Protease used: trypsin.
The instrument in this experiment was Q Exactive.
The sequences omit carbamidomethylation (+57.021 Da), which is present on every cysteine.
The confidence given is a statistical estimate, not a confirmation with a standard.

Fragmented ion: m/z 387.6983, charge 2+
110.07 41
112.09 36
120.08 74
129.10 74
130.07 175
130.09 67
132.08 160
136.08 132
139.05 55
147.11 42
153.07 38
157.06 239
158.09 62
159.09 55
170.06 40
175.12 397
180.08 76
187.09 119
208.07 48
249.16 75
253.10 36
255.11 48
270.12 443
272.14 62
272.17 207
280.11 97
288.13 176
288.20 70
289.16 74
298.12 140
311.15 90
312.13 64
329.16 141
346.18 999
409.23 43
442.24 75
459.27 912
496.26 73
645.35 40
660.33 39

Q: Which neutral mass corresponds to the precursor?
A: Mass (neutral) 773.382 Da, computed as (m/z − 1.00728) × 2.

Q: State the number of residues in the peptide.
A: The peptide is 7 residues long.

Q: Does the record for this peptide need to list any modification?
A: No.

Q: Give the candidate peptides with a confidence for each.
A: WELGGGR
Probability: 0.95

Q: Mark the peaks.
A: R-NH3 immonium = 112.09, y_1-NH3 = 158.09, W immonium = 159.09, y_1 = 175.12, y_3-NH3 = 272.14, a_2 = 288.13, y_3 = 289.16, b_2-H2O = 298.12, y_4-NH3 = 329.16, y_4 = 346.18, y_5-NH3 = 442.24, y_5 = 459.27

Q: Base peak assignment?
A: Ion: y_4. m/z: 346.18. Corresponds to the last 4 residues (GGGR), charge 1+.

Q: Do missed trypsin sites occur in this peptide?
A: Zero.

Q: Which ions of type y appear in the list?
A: y1, y3, y4 and y5.